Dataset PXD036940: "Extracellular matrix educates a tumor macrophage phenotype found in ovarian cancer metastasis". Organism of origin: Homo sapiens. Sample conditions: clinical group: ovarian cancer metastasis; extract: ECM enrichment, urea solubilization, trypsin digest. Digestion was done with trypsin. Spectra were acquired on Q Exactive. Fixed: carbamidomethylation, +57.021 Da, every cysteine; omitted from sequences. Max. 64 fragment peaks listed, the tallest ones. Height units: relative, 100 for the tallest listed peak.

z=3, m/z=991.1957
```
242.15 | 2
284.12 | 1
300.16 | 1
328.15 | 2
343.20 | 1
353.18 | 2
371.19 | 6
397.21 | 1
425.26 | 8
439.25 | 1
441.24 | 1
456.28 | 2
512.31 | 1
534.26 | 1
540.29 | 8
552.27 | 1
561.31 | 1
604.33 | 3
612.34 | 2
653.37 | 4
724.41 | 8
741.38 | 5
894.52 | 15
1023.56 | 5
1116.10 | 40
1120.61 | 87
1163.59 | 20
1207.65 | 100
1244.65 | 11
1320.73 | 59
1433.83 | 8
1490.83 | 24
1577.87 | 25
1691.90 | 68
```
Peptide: AGLELGAEPETIVNSGLISPEGLAIDHIR, probability 99%
PTMs: none
Precursor mass error: -0.3 ppm
Bonds covered: 18 of 28
Marked peaks: 242.15 b(3), 284.12 PEG internal, 300.16 GLE internal, 328.15 PET internal, 343.20 a(4), 353.18 b(4)-H2O, 371.19 b(4), 397.21 PEGL internal, 425.26 y(3), 439.25 y(8)-NH3++, 441.24 PETI internal, 540.29 y(4), 604.33 y(11)++, 612.34 b(7), 653.37 y(5), 724.41 y(6), 741.38 b(8), 894.52 y(8), 1023.56 y(9), 1116.10 y(21)++, 1120.61 y(10), 1163.59 b(12)-H2O, 1207.65 y(11), 1244.65 y(24)++, 1320.73 y(12), 1433.83 y(13), 1490.83 y(14), 1577.87 y(15), 1691.90 y(16)